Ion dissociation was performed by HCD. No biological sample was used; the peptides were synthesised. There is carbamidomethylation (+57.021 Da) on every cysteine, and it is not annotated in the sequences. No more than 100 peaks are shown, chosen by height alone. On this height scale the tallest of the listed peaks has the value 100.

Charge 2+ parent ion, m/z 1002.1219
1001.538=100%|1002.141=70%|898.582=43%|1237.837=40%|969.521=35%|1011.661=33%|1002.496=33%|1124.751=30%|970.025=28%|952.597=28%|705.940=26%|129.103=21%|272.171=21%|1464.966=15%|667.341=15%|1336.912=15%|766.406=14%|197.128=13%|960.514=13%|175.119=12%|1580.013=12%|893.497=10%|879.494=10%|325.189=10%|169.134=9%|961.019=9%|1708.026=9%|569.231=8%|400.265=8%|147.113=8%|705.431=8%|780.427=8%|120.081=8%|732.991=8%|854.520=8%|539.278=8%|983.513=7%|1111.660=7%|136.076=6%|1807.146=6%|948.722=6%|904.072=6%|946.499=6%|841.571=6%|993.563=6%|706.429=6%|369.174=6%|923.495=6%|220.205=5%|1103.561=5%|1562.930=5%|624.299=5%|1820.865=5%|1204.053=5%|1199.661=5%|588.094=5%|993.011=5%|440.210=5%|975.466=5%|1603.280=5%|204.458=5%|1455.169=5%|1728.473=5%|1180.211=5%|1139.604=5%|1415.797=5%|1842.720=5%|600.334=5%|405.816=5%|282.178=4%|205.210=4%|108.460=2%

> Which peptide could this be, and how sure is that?
1. VPVQDQVLLLGSKILKPR	0.99

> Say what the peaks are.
[(175.119, "y1"), (272.171, "y2"), (400.265, "y3"), (841.571, "y7"), (898.582, "y8"), (1011.661, "y9"), (1124.751, "y10"), (1237.837, "y11"), (1336.912, "y12"), (1464.966, "y13"), (732.991, "y13^2"), (1580.013, "y14"), (1708.026, "y15"), (854.520, "y15^2"), (1807.146, "y16"), (904.072, "y16^2"), (952.597, "y17^2"), (197.128, "b2"), (539.278, "b5"), (667.341, "b6"), (766.406, "b7"), (879.494, "b8"), (169.134, "a2"), (325.189, "internal PVQ")]

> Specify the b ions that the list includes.
b2, b5, b6, b7 and b8.

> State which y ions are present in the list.
y1, y2, y3, y7, y8, y9, y10, y11, y12, y13, y14, y15, y16 and y17.

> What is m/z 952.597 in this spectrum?
m/z 952.597 is due to y17^2, that is, the last 17 residues (PVQDQVLLLGSKILKPR), charge 2+.